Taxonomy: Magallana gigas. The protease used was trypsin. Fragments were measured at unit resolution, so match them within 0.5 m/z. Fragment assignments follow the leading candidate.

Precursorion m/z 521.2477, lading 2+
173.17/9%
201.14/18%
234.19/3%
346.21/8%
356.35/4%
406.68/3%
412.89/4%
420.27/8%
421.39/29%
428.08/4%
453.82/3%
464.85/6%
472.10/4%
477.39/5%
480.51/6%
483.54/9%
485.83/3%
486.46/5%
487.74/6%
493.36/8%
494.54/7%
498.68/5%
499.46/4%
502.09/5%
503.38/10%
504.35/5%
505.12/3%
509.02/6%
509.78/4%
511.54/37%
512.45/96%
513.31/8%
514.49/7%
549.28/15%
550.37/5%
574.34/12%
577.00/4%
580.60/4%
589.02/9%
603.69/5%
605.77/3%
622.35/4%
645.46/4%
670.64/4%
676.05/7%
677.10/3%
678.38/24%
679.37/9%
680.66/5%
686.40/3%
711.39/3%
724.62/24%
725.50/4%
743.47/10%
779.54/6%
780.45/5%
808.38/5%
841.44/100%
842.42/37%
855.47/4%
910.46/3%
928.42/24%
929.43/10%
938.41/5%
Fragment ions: {"173.17": "a2", "201.14": "b2", "234.19": "y2", "346.21": "b3-18", "420.27": "y3", "421.39": "y6^2", "493.36": "b4", "512.45": "parent-18^2", "549.28": "y4", "550.37": "y4 13C", "622.35": "b5", "678.38": "y5", "679.37": "y5 13C", "808.38": "b6", "841.44": "y6", "842.42": "y6 13C", "910.46": "y7-18", "928.42": "y7", "929.43": "y7 13C"}
Peptide call: LSYEEWSK, probability 99%
Molecular formula: C48H68N10O16; Theoretical neutral mass: 1040.4815 Da; Order not fixed by the main ion series: S7-K8